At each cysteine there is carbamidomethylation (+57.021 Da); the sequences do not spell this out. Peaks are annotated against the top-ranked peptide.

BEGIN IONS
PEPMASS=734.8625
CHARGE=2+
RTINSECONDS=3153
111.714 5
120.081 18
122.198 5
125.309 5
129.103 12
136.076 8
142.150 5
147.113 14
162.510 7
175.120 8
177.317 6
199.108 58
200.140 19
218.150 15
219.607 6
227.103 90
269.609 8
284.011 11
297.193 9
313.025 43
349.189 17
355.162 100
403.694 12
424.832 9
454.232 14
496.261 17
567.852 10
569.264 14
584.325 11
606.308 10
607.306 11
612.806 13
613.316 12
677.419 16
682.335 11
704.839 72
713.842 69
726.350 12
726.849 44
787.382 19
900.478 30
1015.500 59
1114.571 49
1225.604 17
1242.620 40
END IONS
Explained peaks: {"y(1)": 147.113, "y(2)": 218.150, "y(3)": 349.189, "y(4)": 496.261, "y(6)": 787.382, "y(7)": 900.478, "y(8)": 1015.500, "y(9)": 1114.571, "y(10)": 1242.620, "b(2)": 227.103, "b(3)": 355.162, "b(4)": 454.232, "b(5)": 569.264, "b(6)": 682.335, "y(1)-H2O": 129.103, "y(2)-H2O": 200.140, "y(10)-NH3": 1225.604, "y(10)-H2O^2+": 612.806, "a(2)": 199.108, "prec-NH3^2+": 726.350, "Imm-F": 120.081, "Imm-Y": 136.076}
Possible sequences:
1) PEQVDLYQFMAK	secure, 99%
PTMs: none
Elemental formula: C67H101N15O20S
Monoisotopic mass: 1467.7068 Da
Protein: Methionine--tRNA ligase, cytoplasmic (MARS1, P56192)
Position in protein: 543-554
Neutral mass: 1467.710 Da
Stretches of unproven order: P1-E2, Y7-Q8

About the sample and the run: Sample origin: Homo sapiens. Fragmentation = HCD.